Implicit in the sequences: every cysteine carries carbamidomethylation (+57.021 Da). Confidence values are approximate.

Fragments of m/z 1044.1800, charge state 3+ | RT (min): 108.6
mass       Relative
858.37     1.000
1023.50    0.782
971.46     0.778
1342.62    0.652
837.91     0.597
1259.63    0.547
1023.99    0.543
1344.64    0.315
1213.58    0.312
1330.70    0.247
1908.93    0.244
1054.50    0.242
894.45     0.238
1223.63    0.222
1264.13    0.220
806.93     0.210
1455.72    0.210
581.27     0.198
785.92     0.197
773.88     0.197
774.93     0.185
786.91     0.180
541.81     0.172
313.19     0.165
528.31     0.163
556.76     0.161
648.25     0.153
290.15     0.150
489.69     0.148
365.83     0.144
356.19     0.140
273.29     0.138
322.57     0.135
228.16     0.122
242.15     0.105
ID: LAQMCGLHIVVHADELEELINYYQDR isolated at M+1 (good, 90%)
PTMs: only the fixed ones | Elemental formula: C137H213N37O43S2 | Monoisotopic mass: 3128.5059 Da | Share of listed intensity explained: 50% | Source protein: Clathrin heavy chain 1 (CLTC, Q00610) | Protein's organism: Homo sapiens | Neutral mass: 3129.518 Da (M+1 peak) | Order taken from the database: L1-Q3, M4-E15, N21-Y22, Y23-Q24, D25-R26
What each peak is:
m/z 290.15: y2 +DR
m/z 581.27: y4 +YQ
m/z 858.37: y6 +NY
m/z 971.46: y7 +I
m/z 1213.58: y9 +EL
m/z 1342.62: y10 +E
m/z 1455.72: y11 +L
m/z 313.19: b3 +LAQ
m/z 837.91: b15(2+)
m/z 894.45: b16(2+) +L
m/z 1023.50: b18(2+) +EE

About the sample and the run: Sampled organism(s): Homo sapiens. Sample details: strain: U87 glioma cell line; genotype: wild type (parental, without EGFRvIII); treatment: erlotinib; extract: phosphotyrosine immunoprecipitation. The protease used was trypsin. MS/MS fragmentation: HCD.